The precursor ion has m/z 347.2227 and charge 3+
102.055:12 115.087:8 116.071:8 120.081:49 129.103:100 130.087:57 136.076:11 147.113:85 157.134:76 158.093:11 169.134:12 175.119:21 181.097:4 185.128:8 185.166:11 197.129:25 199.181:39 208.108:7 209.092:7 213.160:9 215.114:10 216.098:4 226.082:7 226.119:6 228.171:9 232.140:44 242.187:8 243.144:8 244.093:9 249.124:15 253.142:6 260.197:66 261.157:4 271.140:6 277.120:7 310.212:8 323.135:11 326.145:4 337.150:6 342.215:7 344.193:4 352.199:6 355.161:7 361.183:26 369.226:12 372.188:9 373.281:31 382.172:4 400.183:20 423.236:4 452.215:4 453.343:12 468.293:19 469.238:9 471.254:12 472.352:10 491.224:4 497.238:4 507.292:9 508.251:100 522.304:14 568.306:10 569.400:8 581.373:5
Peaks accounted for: 102.06 Imm-E; 129.10 y1-18; 130.09 y1-17; 147.11 y1; 228.17 b2; 242.19 y2-18; 260.20 y2; 310.21 internal PVI; 342.22 b3; 372.19 internal KNE; 373.28 y3; 469.24 internal KNEP; 471.25 b4; 472.35 y4; 568.31 b5; 569.40 y5
Shortlist:
#1 VKNEPVILK (0.99)
Modified residues: none; Elemental formula: C48H86N12O13; Mass error: +2.4 ppm; Share of listed intensity explained: 39%; Bonds covered: 7 of 8; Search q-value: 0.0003; Order not shown by the fragments: V1-K2

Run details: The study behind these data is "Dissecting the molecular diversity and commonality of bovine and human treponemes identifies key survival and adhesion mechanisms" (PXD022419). Conditions of this sample: organism: Treponema pedis; material: cell pellet. The sample was digested using trypsin. The experiment used Q Exactive as its mass spectrometer.